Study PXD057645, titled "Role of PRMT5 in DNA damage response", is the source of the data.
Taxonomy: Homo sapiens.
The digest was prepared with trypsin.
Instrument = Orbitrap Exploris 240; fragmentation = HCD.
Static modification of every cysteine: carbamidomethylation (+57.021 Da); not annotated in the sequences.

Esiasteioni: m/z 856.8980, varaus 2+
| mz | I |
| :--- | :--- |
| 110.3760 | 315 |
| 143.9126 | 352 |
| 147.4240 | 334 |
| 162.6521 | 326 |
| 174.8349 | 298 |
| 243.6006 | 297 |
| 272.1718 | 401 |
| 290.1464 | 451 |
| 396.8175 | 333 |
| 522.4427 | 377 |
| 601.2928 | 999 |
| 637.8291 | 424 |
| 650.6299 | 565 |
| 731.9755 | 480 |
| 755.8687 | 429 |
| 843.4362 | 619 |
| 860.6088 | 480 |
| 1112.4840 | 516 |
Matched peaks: 290.1464 is y2, 601.2928 is y5, 755.8687 is y14^2, 1112.4840 is b11
Match: SDIGPARDANDPVDDR
Probability: 60%